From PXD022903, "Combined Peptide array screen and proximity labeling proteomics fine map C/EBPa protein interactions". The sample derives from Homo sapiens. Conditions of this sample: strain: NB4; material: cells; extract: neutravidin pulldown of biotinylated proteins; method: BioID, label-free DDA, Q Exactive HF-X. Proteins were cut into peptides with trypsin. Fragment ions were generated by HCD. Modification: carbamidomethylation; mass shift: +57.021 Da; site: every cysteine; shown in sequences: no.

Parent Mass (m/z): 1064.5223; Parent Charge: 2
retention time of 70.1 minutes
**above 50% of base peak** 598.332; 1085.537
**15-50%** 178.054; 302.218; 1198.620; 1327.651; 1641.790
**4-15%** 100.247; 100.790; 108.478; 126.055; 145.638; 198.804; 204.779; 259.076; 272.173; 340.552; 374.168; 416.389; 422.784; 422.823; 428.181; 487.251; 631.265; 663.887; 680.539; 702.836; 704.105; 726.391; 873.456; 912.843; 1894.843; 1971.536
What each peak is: [(272.173, "y2 +PR"), (598.332, "y5 +PQT"), (726.391, "y6 +Q"), (873.456, "y7 +F"), (1085.537, "y9 +PD"), (1198.620, "y10 +L"), (1641.790, "y14"), (374.168, "b4"), (487.251, "b5 +L")]
Peptide call: TGSQLGEQELPDFQPQTPR (0.99)
PTMs: none
Calculated monoisotopic mass: 2127.0233 Da
Share of listed intensity explained: 52%
Backbone bonds with an ion: 8 of 18
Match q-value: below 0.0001
Protein: Zinc finger protein 174 (ZNF174, Q15697)
Organism: Homo sapiens
Observed mass: 2127.030 Da
Residues whose order the peaks leave open: T1-Q4, G6-E9, P11-D12, P15-T17, P18-R19